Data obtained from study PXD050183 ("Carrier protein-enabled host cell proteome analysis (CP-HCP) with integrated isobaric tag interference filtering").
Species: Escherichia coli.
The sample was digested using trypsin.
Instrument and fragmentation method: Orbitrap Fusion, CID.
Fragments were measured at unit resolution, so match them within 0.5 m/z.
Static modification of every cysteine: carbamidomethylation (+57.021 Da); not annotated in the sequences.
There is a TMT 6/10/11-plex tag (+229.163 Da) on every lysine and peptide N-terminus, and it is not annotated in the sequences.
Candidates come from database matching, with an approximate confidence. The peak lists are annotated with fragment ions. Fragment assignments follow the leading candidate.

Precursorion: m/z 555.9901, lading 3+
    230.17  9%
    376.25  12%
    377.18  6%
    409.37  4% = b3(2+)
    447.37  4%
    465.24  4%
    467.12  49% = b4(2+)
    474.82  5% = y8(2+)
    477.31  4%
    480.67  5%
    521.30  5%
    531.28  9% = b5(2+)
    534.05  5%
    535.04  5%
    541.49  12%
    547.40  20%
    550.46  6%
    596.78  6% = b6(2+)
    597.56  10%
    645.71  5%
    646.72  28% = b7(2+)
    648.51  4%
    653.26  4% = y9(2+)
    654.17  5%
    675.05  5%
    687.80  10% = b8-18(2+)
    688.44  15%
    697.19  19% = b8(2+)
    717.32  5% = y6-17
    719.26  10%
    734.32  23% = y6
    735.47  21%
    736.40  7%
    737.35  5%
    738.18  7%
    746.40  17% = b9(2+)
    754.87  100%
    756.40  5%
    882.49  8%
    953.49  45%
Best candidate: MKVDEMVTVR, 99%
Modified residues: only the fixed ones | Calculated monoisotopic mass: 1664.9359 Da | Error: +7.5 ppm | Bond coverage: 9 of 9 | Organism: Escherichia coli | Neutral mass: 1664.948 Da | Order not shown by the fragments: none